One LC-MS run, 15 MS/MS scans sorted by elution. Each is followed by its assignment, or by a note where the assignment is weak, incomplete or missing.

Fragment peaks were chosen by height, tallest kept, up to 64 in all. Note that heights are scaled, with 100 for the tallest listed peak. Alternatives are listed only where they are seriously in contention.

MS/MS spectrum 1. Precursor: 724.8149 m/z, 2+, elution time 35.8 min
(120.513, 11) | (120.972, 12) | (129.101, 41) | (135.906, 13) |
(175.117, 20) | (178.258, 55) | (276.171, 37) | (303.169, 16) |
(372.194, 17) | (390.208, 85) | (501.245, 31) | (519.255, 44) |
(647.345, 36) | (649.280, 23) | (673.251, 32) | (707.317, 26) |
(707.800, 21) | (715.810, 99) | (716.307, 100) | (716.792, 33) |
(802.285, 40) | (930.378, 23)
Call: FKEEDEKESQR and an aluminium ion in place of three protons (+23.958 Da), position not fixed by the fragments, 0.90
Assigned peaks:
mz,ion
175.117,y1
276.171,b2
372.194,y3-H2O
390.208,y3
501.245,y4-H2O
519.255,y4
647.345,y5
673.251,b5
715.810,prec-H2O++
716.307,prec-NH3++
802.285,b6
930.378,b7

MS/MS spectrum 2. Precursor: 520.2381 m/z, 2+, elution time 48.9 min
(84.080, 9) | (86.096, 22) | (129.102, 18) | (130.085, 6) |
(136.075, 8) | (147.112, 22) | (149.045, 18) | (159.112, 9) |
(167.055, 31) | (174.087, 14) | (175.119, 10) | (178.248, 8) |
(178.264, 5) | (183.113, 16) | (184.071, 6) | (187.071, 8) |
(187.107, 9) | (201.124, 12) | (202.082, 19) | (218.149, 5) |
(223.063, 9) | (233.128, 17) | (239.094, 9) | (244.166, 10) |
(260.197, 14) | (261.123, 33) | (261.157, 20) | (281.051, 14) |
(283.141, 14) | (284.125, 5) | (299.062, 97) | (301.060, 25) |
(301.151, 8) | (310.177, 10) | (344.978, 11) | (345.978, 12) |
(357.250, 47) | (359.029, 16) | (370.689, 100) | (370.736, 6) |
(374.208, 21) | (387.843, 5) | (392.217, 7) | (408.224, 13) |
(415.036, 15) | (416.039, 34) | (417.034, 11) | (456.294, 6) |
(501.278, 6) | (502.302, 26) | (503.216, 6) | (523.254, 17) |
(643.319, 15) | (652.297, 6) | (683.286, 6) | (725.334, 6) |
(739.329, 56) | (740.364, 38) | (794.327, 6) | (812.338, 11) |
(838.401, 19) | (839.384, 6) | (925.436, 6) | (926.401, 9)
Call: NSVSEN(deam)NFK, 0.95
Precursor mass error: -0.2 ppm | Backbone bonds with an ion: 7 of 8
Assigned peaks:
mz,ion
84.080,immonium K-NH3
129.102,y1-H2O
130.085,y1-NH3
147.112,y1
174.087,a2
184.071,b2-H2O
202.082,b2
283.141,b3-H2O
284.125,b3-NH3
301.151,b3
408.224,y3
523.254,y4
652.297,y5
739.329,y6
838.401,y7
925.436,y8

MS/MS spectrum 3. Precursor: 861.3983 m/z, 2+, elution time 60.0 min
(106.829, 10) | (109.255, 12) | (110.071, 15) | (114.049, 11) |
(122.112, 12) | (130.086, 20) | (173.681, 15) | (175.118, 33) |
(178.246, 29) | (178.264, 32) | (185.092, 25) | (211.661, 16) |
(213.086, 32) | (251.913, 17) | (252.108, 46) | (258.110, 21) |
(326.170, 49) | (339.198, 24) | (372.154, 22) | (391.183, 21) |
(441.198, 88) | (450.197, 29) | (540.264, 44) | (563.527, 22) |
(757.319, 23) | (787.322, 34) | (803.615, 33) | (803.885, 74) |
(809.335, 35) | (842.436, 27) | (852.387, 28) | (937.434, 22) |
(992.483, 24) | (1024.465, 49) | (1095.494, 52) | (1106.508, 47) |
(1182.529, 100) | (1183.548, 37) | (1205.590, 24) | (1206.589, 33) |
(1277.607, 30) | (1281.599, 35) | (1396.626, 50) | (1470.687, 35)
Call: DPLDVSASKTEEC[+71.0371]EK, 0.90
Assigned peaks:
mz,ion
130.086,y1-NH3
185.092,a2
213.086,b2
326.170,b3
441.198,b4
450.197,y3
540.264,b5
803.885,y14++
809.335,y6
852.387,prec-H2O++
937.434,y7
1024.465,y8
1095.494,y9
1182.529,y10
1281.599,y11
1396.626,y12

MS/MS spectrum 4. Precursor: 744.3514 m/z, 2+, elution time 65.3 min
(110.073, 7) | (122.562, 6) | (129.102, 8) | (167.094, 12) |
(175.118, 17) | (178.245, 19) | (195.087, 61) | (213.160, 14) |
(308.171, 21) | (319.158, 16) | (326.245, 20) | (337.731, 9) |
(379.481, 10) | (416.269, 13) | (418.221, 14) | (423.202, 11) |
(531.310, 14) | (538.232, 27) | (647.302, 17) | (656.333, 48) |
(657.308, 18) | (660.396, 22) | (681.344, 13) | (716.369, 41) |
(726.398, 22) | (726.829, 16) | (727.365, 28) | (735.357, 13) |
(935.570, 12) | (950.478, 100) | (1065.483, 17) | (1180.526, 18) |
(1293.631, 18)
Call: GHLDDPHGQDIQR, 0.99
Precursor mass error: -2.1 ppm | Backbone bonds with an ion: 7 of 12 | Cleavage: one end was not made by the enzyme
Assigned peaks:
mz,ion
110.073,immonium H
167.094,a2
175.118,y1
195.087,b2
308.171,b3
416.269,y3
423.202,b4
538.232,b5
647.302,y11++
657.308,b12++
716.369,y6
735.357,prec-H2O++
950.478,y8
1180.526,y10
1293.631,y11

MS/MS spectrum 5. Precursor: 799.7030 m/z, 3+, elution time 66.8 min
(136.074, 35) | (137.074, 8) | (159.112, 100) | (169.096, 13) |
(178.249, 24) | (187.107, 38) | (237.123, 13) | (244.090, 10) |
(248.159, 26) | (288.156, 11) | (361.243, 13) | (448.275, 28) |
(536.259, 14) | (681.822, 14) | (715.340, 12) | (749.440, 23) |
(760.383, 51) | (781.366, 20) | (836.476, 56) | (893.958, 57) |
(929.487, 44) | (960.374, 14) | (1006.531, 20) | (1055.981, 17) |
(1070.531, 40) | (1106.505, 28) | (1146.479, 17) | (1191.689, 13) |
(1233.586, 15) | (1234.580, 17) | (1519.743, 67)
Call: SVTDQDSKDSTYSM(ox)SSTLSLTK, 0.90
Precursor mass error: -1.2 ppm | Backbone bonds with an ion: 9 of 21 | Cleavage: one end was not made by the enzyme
Assigned peaks:
mz,ion
136.074,immonium Y
159.112,a2
169.096,b2-H2O
187.107,b2
244.090,DQ internal
248.159,y2
288.156,b3
361.243,y3
448.275,y4
749.440,y7
836.476,y8
1070.531,y10
1146.479,b11-H2O
1233.586,y11
1234.580,y11 M+1

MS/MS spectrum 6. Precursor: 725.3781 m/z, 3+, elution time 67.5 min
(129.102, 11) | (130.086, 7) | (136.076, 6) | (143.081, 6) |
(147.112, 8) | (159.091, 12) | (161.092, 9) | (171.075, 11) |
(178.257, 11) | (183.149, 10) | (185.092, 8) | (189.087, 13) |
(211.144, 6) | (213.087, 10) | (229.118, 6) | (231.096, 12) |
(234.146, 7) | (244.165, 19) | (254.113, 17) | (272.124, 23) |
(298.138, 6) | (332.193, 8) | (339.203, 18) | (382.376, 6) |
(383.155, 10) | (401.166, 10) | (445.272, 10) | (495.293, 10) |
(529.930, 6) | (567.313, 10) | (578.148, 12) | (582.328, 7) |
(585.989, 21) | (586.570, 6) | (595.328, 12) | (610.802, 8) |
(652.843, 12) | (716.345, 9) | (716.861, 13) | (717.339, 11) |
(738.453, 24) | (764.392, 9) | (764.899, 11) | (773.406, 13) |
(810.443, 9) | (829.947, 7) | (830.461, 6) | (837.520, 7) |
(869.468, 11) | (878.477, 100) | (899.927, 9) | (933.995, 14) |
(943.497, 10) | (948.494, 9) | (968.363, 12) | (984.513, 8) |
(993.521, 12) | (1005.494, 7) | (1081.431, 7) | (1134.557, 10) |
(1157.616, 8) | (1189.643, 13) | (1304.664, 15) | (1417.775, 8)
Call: STTEPIQLN(deam)NKHDLHLGQK, 0.95
Precursor mass error: -0.1 ppm | Backbone bonds with an ion: 12 of 18
Assigned peaks:
mz,ion
129.102,y1-H2O
130.086,y1-NH3
147.112,y1
161.092,a2
171.075,b2-H2O
183.149,PI-CO internal
189.087,b2
211.144,PI internal
213.087,TE-H2O internal
229.118,LN(deam) internal
231.096,TE internal
272.124,b3-H2O
332.193,y3
339.203,PIQ internal
401.166,b4-H2O
445.272,y4
567.313,PIQLN(deam) internal
582.328,y5
595.328,y10++
652.843,y11++
764.392,y13-H2O++
764.899,y13-NH3++
773.406,y13++
810.443,y7
829.947,y14++
869.468,y15-H2O++
878.477,y15++
933.995,y16-H2O++
984.513,y17-H2O++
993.521,y17++
1005.494,b18-H2O++
1189.643,y10
1304.664,y11
1417.775,y12

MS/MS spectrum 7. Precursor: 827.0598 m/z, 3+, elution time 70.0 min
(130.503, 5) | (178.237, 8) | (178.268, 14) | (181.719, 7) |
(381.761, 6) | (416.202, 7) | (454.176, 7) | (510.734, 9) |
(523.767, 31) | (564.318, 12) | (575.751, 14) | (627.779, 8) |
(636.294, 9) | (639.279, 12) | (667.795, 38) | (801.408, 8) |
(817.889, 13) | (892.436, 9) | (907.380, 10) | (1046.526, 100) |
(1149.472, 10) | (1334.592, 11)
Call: VEM(ox)HHEQLEQGVPGDNVGFNVK, 0.90
Precursor mass error: -0.9 ppm | Backbone bonds with an ion: 7 of 21 | Cleavage: one end was not made by the enzyme
Assigned peaks:
mz,ion
510.734,b8++
523.767,y10++
564.318,y5
639.279,b10++
667.795,b11++
892.436,y8
907.380,b7
1046.526,y10
1334.592,b11

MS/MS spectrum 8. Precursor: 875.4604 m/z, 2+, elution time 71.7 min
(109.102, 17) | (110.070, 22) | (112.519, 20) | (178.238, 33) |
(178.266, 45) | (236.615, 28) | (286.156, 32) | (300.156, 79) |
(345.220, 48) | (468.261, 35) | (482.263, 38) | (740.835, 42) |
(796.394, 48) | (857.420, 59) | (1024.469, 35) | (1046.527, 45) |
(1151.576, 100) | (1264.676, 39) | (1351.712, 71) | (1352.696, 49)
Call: GEIVSINQINEAHPTK, 0.90
Precursor mass error: +0.3 ppm | Backbone bonds with an ion: 7 of 15 | Cleavage: one end was not made by the enzyme
Assigned peaks:
mz,ion
110.070,immonium H
300.156,b3
345.220,y3
482.263,y4
796.394,y7
1151.576,y10
1264.676,y11
1351.712,y12

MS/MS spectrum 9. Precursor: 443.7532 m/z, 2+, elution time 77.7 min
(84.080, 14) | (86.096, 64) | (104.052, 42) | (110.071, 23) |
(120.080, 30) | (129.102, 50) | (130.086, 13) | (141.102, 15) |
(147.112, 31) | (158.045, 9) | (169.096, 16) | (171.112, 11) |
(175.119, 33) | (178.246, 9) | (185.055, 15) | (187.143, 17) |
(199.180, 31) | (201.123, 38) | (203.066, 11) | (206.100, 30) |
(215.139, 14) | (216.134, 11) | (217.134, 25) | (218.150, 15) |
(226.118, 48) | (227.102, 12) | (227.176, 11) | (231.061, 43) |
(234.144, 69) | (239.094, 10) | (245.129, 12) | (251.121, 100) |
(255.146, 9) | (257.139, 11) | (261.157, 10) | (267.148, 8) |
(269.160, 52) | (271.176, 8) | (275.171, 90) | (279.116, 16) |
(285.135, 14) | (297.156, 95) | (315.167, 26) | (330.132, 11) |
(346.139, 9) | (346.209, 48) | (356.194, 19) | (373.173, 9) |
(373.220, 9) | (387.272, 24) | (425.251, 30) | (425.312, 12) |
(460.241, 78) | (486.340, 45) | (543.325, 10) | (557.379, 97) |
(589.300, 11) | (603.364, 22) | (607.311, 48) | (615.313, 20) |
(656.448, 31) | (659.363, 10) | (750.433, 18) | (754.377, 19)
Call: N(deam)DVAVVLR, 0.98
Precursor mass error: -0.2 ppm | Backbone bonds with an ion: 5 of 7
Assigned peaks:
mz,ion
86.096,immonium L/I
175.119,y1
203.066,a2
231.061,b2
271.176,y2-NH3
330.132,b3
387.272,y3
486.340,y4
557.379,y5
656.448,y6

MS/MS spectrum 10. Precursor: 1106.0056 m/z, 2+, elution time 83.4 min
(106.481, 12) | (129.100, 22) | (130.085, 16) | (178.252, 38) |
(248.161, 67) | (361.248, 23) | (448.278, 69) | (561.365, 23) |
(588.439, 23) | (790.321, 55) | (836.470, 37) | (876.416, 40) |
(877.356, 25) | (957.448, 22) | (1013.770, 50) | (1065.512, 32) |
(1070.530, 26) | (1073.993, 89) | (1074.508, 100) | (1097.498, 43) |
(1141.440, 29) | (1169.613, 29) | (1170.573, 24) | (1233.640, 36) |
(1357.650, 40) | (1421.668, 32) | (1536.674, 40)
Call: TDQDSKDSTYSM(ox)SSTLSLTK, 0.90
Precursor mass error: +3.2 ppm | Backbone bonds with an ion: 9 of 19 | Cleavage: one end was not made by the enzyme
Assigned peaks:
mz,ion
130.085,y1-NH3
248.161,y2
361.248,y3
448.278,y4
561.365,y5
790.321,b7
836.470,y8
876.416,y16++
877.356,b8
1070.530,y10
1097.498,prec-NH3++
1169.613,y11-CH4SO
1421.668,y13

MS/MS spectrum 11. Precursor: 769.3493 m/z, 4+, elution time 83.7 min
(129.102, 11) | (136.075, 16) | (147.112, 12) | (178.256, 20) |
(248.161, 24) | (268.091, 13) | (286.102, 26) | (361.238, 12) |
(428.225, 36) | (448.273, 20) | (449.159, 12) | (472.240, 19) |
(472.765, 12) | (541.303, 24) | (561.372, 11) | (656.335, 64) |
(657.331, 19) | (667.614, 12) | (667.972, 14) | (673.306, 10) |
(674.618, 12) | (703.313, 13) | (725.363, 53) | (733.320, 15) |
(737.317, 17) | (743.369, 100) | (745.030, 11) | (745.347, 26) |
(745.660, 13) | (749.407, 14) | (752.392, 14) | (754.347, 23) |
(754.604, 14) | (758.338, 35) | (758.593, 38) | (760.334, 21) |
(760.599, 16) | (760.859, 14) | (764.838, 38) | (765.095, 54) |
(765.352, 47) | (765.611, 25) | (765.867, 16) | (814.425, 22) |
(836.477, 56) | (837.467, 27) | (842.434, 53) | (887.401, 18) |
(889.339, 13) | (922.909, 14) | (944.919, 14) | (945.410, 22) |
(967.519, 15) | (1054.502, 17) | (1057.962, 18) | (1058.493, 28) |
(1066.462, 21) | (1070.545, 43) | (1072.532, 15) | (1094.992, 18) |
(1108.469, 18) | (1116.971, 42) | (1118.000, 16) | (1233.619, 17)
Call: RDGVLDSVTDQDSKDSTYSMSSTLSLTK, carrying a calcium ion in place of two protons (+37.947 Da) at an undetermined site, 0.90
Assigned peaks:
mz,ion
129.102,y1-H2O
136.075,immonium Y
147.112,y1
248.161,y2
361.238,y3
428.225,b4
448.273,y4
472.240,b9++
541.303,b5
656.335,b6
725.363,b7-H2O
743.369,b7
764.838,prec-H2O++++
765.095,prec-NH3++++
765.352,prec-NH3++++ M+1
836.477,y8
842.434,b8
887.401,y16++
944.919,y17++
967.519,y9
1057.962,y19-NH3++
1058.493,b10
1066.462,y19++
1108.469,y20-NH3++
1116.971,y20++

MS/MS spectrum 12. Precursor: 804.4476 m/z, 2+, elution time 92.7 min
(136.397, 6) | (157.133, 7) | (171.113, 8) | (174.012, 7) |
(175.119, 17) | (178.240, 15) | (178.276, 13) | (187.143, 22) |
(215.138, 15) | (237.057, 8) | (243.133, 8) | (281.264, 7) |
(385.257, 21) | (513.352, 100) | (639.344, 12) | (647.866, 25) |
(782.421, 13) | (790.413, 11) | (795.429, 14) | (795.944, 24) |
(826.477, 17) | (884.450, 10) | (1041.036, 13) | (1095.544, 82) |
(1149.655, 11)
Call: AIEQPSRPTDKPLR, 0.90
Precursor mass error: +1.0 ppm | Backbone bonds with an ion: 5 of 13 | Cleavage: one end was not made by the enzyme
Assigned peaks:
mz,ion
157.133,a2
175.119,y1
215.138,IE-CO internal
243.133,IE internal
385.257,y3
513.352,y4
647.866,y11++
782.421,b7
795.944,prec-NH3++
826.477,y7
1095.544,b10

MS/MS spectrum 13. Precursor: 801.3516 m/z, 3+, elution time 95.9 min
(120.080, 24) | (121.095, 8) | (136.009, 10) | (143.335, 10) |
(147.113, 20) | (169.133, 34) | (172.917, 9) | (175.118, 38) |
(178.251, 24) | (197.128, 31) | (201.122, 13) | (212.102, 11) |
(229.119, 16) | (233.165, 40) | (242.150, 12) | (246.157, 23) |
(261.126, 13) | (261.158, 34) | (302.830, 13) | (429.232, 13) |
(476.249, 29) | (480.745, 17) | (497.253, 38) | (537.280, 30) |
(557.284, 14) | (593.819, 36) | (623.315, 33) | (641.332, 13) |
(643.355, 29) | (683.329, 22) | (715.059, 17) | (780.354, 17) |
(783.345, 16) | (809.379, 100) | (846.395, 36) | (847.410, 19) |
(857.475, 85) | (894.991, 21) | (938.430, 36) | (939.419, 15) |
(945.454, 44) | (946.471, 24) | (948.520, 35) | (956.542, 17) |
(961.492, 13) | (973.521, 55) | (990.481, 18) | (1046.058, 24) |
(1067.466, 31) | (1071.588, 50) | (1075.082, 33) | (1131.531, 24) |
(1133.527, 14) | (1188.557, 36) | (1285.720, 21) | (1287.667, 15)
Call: (ac)-AFVHWYVGEGM(ox)EEGEFTEAR, 0.80
Assigned peaks:
mz,ion
120.080,immonium F
175.118,y1
246.157,y2
261.126,b2
476.249,y4
497.253,b4
623.315,y5
683.329,b5
809.379,y7
846.395,b6
938.430,y8
945.454,b7
1067.466,y9
1131.531,b9
1188.557,b10

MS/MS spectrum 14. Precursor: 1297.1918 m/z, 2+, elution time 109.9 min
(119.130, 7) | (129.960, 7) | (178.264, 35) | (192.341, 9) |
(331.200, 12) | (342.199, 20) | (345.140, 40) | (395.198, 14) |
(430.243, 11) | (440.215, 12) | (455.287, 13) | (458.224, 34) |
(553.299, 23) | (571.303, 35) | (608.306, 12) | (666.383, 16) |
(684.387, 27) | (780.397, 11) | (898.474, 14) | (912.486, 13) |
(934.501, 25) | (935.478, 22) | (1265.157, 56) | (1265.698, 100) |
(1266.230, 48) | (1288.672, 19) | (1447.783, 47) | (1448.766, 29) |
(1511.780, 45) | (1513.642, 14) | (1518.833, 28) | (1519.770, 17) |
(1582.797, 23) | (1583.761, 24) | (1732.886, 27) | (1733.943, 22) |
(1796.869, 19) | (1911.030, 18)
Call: TQDLLLLDVAPLSLGIETAGGIMTK plus an aluminium ion in place of three protons (+23.958 Da), site not determined, 0.40
Assigned peaks:
mz,ion
342.199,DLL internal
345.140,b3
440.215,b4-H2O
458.224,b4
553.299,b5-H2O
571.303,b5
666.383,b6-H2O
684.387,b6
912.486,b8
1288.672,prec-NH3++
1511.780,y15
1582.797,y16
1796.869,y18

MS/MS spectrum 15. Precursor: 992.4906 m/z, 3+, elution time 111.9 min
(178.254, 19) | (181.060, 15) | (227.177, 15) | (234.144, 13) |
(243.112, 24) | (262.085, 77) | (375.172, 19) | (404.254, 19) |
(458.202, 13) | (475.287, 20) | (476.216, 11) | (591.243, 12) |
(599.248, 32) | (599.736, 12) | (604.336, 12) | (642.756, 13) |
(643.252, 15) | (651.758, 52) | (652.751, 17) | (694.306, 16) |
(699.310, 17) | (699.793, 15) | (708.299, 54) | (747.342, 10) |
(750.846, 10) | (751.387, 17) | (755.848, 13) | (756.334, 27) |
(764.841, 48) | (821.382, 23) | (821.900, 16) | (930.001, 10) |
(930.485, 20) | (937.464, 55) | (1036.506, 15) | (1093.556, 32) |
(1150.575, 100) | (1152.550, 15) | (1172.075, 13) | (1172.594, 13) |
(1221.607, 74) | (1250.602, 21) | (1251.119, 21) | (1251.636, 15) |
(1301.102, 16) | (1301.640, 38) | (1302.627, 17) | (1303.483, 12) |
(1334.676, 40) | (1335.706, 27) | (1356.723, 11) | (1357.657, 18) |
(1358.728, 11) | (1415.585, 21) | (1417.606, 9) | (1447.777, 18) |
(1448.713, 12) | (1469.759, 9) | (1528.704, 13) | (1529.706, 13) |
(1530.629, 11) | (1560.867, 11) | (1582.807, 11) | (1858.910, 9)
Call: NM(ox)ITGTSQADC(pam)AILIIAGGVGEFEAGISK with a sodium ion in place of a proton (+21.982 Da) (unlocalised), 0.40
Assigned peaks:
mz,ion
227.177,IL internal
234.144,y2
262.085,b2
375.172,b3
404.254,y4
458.202,b4-H2O
475.287,y5
476.216,b4
604.336,y6
751.387,y7
937.464,y9
1093.556,y11
1150.575,y12
1221.607,y13
1250.602,y25++
1334.676,y14
1415.585,b13
1447.777,y15
1560.867,y16

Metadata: Sample conditions: organism: Saccharomyces cerevisiae. Digestion enzyme: trypsin. The method of fragmentation was HCD.